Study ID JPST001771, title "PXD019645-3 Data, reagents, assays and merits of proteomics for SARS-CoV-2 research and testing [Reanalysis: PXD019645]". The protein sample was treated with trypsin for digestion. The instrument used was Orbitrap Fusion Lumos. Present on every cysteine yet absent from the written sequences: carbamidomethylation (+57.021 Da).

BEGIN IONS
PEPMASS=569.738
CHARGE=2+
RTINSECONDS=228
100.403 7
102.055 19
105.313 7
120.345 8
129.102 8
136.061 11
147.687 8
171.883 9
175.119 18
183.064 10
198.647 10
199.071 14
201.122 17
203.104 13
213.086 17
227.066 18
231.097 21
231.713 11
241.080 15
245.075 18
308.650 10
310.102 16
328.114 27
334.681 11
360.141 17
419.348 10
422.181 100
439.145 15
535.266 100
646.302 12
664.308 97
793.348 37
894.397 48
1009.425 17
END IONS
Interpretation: EDTEEISCR
Certainty: confident
Modified residues: only the fixed ones; Calculated mass: 1137.4608 Da; Share of listed intensity explained: 77%; Order not fixed by the main ion series: S7-C8
Matched peaks: 535.266 -> y4; 422.181 -> y3; 664.308 -> y5; 894.397 -> y7; 793.348 -> y6; 328.114 -> b3-H2O; 231.097 -> internal TE; 102.055 -> a1; 175.119 -> y1; 245.075 -> b2; 227.066 -> b2-H2O; 213.086 -> internal TE-H2O; 1009.425 -> y8; 201.122 -> internal IS; 360.141 -> internal TEE; 203.104 -> internal TE-CO; 646.302 -> y5-H2O